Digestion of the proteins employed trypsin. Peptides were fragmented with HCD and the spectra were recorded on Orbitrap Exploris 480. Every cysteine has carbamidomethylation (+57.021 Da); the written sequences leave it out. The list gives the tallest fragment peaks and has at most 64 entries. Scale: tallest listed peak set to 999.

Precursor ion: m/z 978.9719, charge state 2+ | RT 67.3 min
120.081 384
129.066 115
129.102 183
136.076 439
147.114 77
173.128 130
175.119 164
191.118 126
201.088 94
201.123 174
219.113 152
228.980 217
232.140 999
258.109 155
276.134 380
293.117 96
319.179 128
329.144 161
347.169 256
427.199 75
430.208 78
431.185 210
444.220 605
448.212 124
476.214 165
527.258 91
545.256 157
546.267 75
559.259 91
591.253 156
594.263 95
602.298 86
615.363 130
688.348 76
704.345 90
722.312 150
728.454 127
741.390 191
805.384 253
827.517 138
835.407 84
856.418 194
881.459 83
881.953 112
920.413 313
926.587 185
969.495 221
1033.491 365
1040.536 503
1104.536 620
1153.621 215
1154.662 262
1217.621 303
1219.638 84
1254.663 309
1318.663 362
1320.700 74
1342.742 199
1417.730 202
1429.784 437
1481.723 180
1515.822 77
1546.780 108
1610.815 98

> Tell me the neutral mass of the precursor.
1955.929 Da, where the mass equals 2 times (m/z − 1.00728).

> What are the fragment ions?
175.12 y1, 232.14 y2, 444.22 y4, 591.25 y5, 704.35 y6, 805.38 y7, 920.41 y8, 1033.49 y9, 1104.54 y10, 1217.62 y11, 1318.66 y12, 1481.72 y13, 219.11 b2, 276.13 b3, 347.17 b4, 476.21 b5, 427.20 y4-NH3, 527.26 y5-CH4SO, 741.39 y7-CH4SO, 856.42 y8-CH4SO, 969.50 y9-CH4SO, 1040.54 y10-CH4SO, 1153.62 y11-CH4SO, 1254.66 y12-CH4SO, 1417.73 y13-CH4SO, 1546.78 y14-CH4SO, 722.31 b7-H2O, 835.41 b8-H2O, 191.12 a2, 319.18 a4, 129.07 internal-AG, 201.09 internal-AE, 258.11 internal-GAE, 329.14 internal-AGAE, 120.08 immonium F, 136.08 immonium Y

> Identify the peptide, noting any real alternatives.
- FAGAEYTIALDTIM[Oxidation]PDGR, 0.99